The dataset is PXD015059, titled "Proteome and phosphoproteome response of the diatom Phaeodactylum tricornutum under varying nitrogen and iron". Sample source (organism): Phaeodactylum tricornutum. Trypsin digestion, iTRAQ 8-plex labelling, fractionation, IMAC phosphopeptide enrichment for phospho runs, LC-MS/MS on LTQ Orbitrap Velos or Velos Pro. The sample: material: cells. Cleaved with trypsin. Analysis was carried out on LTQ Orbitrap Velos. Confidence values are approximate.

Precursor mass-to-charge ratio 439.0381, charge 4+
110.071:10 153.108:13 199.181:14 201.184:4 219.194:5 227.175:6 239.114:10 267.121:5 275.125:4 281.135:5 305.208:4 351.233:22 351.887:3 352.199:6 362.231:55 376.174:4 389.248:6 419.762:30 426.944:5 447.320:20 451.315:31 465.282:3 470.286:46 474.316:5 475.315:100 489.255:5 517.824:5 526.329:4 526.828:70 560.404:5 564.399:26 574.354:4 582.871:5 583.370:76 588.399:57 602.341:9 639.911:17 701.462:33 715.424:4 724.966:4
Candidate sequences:
1. [iTRAQ8plex]-GLLLITHHIK[iTRAQ8plex] (prob. 99%)
Modified residues: an iTRAQ 8-plex tag on the N-terminus and an iTRAQ 8-plex tag on K10 | Monoisotopic mass: 1752.1235 Da | Share of listed intensity explained: 90% | Backbone bonds with an ion: 9 of 9 | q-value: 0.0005 | Protein: Uncharacterized protein (PTTT1_LOCUS4792, A0A8J9RZY5) | Position in protein: 428-437 | Neutral mass: 1752.123 Da | Residues whose order the peaks leave open: none
Annotation: 451.315 [y1], 564.399 [y2], 701.462 [y3], 351.233 [y3(2+)], 419.762 [y4(2+)], 470.286 [y5(2+)], 526.828 [y6(2+)], 583.370 [y7(2+)], 389.248 [y7(3+)], 639.911 [y8(2+)], 426.944 [y8(3+)], 362.231 [b1], 475.315 [b2], 588.399 [b3], 517.824 [y6-H2O(2+)], 447.320 [a2], 560.404 [a3], 199.181 [int. LL-CO], 227.175 [int. LL], 239.114 [int. TH], 275.125 [int. HH], 352.199 [int. ITH], 376.174 [int. THH], 465.282 [int. LITH], 489.255 [int. ITHH], 110.071 [imm(H)]